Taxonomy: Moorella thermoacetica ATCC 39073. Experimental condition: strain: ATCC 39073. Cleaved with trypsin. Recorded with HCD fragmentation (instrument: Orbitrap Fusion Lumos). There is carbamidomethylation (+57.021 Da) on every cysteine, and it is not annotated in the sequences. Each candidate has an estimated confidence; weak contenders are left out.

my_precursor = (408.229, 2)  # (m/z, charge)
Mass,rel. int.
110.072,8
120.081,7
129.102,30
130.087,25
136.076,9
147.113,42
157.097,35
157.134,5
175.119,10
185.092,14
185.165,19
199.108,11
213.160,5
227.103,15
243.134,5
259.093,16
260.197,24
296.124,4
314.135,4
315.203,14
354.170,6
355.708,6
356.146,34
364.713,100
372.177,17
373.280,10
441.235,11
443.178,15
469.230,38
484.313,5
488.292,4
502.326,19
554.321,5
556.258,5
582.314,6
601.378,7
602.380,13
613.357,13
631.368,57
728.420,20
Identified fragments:
m/z 147.11: y1
m/z 260.20: y2
m/z 373.28: y3
m/z 502.33: y4
m/z 631.37: y5
m/z 728.42: y6
m/z 364.71: y6++
m/z 185.09: b2
m/z 314.14: b3
m/z 443.18: b4
m/z 556.26: b5
m/z 129.10: y1-H2O
m/z 130.09: y1-NH3
m/z 484.31: y4-H2O
m/z 613.36: y5-H2O
m/z 355.71: y6-H2O++
m/z 296.12: b3-H2O
m/z 157.10: a2
m/z 199.11: PE-CO internal
m/z 227.10: PE internal
m/z 243.13: EI internal
m/z 259.09: EE internal
m/z 356.15: PEE internal
m/z 372.18: EEI internal
m/z 469.23: PEEI internal
m/z 582.31: PEEII internal
Proposed peptide: SPEEIIK
Estimated confidence: confident
PTMs: none
Calculated mass: 814.4436 Da
Share of listed intensity explained: 82%
Backbone bonds with an ion: 6 of 6
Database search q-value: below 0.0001
Neutral mass: 814.443 Da
Order not fixed by the main ion series: none